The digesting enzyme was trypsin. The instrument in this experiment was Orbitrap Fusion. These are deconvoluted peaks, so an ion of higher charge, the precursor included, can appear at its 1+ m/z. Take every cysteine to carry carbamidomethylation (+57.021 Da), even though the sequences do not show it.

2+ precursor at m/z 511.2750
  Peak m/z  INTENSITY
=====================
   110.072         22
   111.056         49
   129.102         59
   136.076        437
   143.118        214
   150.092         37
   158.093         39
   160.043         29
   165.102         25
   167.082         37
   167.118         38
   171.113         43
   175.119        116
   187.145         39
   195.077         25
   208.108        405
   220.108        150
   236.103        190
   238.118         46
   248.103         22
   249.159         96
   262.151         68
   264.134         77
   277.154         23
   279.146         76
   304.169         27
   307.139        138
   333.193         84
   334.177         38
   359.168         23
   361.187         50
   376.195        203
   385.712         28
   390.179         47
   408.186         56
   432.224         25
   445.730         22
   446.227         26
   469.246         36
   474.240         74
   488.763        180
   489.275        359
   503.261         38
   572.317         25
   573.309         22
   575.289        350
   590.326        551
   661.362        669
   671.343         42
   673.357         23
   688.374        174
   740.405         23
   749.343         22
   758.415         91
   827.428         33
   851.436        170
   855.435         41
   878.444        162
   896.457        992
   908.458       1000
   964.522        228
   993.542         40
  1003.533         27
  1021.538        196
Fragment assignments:
136.076	imm. Y
143.118	a2
158.093	y1-17
171.113	b2
175.119	y1
279.146	y5-18^2
334.177	b3
474.240	y4
575.289	y5
671.343	y6-17
688.374	y6
851.436	y7
964.522	y8
1021.538	p
Possible sequences:
1. GIYLTNNAR, almost certain
Monoisotopic mass: 1020.5352 Da
Share of listed intensity explained: 25%
Backbone bonds with an ion: 6 of 8
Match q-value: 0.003
Precursor neutral mass: 1020.535 Da